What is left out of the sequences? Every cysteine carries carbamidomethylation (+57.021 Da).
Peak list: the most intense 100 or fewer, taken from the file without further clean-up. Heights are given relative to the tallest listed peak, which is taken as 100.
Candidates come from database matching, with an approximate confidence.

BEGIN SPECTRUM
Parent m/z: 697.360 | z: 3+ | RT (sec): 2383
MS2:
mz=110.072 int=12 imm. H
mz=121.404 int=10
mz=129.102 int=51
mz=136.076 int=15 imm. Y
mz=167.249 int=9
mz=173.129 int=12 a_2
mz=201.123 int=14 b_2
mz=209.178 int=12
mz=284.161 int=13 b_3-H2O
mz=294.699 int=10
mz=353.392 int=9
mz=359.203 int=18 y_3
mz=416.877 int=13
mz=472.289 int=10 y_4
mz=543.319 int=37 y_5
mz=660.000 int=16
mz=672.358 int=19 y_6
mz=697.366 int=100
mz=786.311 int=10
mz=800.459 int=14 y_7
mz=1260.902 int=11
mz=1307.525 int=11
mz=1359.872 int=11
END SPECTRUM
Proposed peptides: {"LSTVEHMTVYEKEAIPSR": "fairly confident"}
Modified residues: none | Elemental formula: C91H148N24O30S | Explained intensity: 38% | Bond coverage: 6 of 17 | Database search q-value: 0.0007 | Taxon: Homo sapiens | Order not shown by the fragments: L1-S2, T3-E11, P16-R18

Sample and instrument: Sample origin: Homo sapiens. Sample details: run type: fraction series; material: kidney cortex biopsy, pooled; fraction: gel slice 12. Protein digestion was performed with trypsin. Spectra from Q Exactive HF.